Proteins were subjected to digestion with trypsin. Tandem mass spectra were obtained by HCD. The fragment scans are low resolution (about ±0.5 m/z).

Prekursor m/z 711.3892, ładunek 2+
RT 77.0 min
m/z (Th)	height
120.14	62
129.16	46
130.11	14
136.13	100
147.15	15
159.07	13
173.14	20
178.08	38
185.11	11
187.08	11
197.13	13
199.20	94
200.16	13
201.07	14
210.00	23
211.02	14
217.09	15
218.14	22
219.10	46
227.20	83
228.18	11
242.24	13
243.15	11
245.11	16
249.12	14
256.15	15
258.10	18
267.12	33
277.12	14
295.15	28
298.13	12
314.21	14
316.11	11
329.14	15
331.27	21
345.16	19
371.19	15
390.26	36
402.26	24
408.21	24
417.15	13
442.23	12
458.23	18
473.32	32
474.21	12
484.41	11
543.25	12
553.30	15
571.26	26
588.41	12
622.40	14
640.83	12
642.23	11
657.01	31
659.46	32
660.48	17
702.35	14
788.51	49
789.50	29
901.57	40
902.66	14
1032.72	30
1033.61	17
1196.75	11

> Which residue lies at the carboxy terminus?
Lysine, symbol K.

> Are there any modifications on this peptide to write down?
No, none to report.

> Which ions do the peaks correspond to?
  129.16 y1-H2O
  136.13 immonium Y
  147.15 y1
  199.20 a2
  218.14 y2
  227.20 b2
  314.21 y3-NH3
  331.27 y3
  390.26 b3
  402.26 y4
  473.32 y5
  474.21 y5 M+1
  588.41 y6
  659.46 y7
  660.48 y7 M+1
  702.35 prec-H2O++
  788.51 y8
  789.50 y8 M+1
  901.57 y9
  902.66 y9 M+1
  1032.72 y10
  1033.61 y10 M+1

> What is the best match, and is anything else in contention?
LLYMLEADAAIAK
How sure: 99%
Alternative assignments: none

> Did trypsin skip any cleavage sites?
The peptide contains none.

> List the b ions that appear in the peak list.
b2 and b3.